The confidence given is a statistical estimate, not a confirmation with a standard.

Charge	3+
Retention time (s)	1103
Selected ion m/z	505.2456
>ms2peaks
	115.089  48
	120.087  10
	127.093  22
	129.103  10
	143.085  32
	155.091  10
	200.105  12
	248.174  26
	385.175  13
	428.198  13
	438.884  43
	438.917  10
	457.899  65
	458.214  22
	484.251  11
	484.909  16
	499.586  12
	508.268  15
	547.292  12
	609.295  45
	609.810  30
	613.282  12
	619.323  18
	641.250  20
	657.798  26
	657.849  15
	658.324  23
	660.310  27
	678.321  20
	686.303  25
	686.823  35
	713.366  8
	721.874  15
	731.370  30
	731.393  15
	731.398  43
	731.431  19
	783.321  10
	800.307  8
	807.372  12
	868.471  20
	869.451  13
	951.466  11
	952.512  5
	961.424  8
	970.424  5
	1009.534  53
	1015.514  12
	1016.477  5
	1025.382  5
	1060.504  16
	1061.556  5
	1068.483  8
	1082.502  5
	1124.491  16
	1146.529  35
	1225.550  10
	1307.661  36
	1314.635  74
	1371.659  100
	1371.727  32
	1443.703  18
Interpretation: AAGPAMM(ox)HPSEAVTK (prob. 75%) / AAGPAM(ox)MHPSEAVTK (prob. 20%)
These differ only in where the modification sits.
Assignments (top candidate): 115.089 -> a2; 129.103 -> y1-H2O; 143.085 -> b2; 200.105 -> b3; 385.175 -> internal PSEA; 438.884 -> y12+++; 484.251 -> internal PSEAV; 499.586 -> precursor-NH3+++; 508.268 -> y9++; 547.292 -> y5; 609.295 -> y11++; 657.798 -> y12++; 686.303 -> y13++; 713.366 -> y7-H2O; 721.874 -> y14++; 731.393 -> y7; 783.321 -> b8; 868.471 -> y8; 1015.514 -> y9; 1146.529 -> y10; 1307.661 -> y13-CH4SO; 1314.635 -> y12; 1371.659 -> y13

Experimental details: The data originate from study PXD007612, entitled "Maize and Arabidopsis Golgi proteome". Species in the dataset: Arabidopsis thaliana and Zea mays. Cleavage enzyme: trypsin. The mass spectrometer used for acquisition was TripleTOF 5600.